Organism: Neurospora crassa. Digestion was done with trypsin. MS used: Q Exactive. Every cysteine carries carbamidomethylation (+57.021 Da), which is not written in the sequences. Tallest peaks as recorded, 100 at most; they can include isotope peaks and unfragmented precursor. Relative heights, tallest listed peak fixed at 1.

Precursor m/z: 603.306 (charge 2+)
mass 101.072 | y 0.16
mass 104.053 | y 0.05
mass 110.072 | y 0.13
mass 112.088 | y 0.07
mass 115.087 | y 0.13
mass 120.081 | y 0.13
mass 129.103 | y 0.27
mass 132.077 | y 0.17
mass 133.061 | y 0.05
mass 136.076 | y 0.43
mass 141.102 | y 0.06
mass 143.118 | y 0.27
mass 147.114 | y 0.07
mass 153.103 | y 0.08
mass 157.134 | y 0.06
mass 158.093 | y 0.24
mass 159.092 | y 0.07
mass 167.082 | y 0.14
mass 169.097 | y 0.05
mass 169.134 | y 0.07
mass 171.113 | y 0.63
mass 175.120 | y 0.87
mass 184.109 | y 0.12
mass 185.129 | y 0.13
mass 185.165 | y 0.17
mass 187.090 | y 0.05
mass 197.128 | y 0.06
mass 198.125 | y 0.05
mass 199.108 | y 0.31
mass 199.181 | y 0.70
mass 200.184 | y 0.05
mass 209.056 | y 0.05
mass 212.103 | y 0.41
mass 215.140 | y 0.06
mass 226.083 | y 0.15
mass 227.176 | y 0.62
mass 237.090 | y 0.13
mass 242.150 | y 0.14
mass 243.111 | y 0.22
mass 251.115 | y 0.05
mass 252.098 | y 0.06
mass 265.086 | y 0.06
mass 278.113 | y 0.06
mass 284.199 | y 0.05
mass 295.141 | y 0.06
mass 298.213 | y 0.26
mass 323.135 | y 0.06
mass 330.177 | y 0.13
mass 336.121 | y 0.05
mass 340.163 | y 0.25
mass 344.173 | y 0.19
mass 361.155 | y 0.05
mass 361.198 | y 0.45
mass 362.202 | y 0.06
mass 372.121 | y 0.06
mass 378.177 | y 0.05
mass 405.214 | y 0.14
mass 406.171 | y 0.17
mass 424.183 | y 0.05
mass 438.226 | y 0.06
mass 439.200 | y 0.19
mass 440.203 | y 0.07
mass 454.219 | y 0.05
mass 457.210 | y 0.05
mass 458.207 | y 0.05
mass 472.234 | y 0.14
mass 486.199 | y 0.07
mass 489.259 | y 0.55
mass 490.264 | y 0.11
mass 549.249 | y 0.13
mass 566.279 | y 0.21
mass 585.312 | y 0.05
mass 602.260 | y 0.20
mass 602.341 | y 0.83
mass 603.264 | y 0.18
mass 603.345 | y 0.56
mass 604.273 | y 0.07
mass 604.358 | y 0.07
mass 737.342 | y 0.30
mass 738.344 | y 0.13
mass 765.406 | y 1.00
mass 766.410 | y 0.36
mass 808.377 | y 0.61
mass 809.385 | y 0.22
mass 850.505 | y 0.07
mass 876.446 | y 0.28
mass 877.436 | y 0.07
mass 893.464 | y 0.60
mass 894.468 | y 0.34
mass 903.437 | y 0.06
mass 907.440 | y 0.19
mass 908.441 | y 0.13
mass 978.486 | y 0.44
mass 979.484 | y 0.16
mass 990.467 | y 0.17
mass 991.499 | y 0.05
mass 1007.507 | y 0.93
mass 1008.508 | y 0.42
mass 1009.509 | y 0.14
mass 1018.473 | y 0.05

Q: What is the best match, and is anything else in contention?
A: TPNQYLQWR (0.99)

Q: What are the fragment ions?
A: 101.072 [imm. Q], 112.088 [imm. R-NH3], 136.076 [imm. Y], 158.093 [y1-NH3], 159.092 [imm. W], 171.113 [a2], 175.120 [y1], 184.109 [int. PN-CO], 199.108 [b2], 212.103 [int. PN], 242.150 [int. LQ], 243.111 [int. NQ], 295.141 [b3-H2O], 340.163 [int. PNQ], 344.173 [y2-NH3], 361.198 [y2], 362.202 [y2 iso1], 405.214 [int. QYL], 406.171 [int. NQY], 424.183 [b4-NH3], 472.234 [y3-NH3], 489.259 [y3], 490.264 [y3 iso1], 585.312 [y4-NH3], 765.406 [y5], 766.410 [y5 iso1], 876.446 [y6-NH3], 893.464 [y6], 894.468 [y6 iso1], 1007.507 [y7], 1008.508 [y7 iso1], 1009.509 [y7 iso2]

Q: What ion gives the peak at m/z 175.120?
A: Ion y1 is the peak at m/z 175.120: the last residue (R), charge 1+.

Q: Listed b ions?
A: b2.

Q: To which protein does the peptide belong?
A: Elongation factor 3 (NCU09903, Q7S0E4), residues 797 to 805.

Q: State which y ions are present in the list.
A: y1, y2, y3, y5, y6 and y7.